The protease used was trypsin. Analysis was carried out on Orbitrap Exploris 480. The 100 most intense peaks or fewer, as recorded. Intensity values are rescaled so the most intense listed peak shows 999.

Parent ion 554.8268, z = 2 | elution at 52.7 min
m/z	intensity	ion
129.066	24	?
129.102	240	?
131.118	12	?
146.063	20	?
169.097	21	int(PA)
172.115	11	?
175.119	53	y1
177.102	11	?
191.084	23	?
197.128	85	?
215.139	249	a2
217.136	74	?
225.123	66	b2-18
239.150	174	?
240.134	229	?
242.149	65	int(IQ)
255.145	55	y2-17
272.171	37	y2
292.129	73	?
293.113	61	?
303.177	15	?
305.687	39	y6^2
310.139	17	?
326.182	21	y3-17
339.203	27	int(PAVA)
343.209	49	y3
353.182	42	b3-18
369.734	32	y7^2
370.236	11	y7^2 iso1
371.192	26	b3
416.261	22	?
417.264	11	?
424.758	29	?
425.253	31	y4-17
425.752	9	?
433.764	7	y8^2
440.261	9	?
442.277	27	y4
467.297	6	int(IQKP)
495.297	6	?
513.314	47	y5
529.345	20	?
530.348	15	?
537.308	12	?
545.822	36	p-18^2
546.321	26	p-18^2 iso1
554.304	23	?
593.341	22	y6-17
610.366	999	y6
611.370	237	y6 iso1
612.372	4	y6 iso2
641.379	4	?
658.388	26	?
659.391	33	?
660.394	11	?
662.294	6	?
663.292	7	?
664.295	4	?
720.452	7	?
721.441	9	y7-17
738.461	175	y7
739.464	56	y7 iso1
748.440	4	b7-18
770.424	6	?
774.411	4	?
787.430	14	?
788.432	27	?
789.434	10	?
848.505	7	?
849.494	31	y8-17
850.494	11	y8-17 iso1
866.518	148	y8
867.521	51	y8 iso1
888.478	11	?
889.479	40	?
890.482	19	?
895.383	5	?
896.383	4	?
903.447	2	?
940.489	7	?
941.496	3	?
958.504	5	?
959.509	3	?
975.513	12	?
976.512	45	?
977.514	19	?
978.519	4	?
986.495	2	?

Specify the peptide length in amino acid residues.
Peptide length = 10 residues.

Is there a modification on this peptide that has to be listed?
No, none to report.

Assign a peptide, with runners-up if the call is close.
EIQKPAVAPR
P(correct): 0.99
Competing matches: -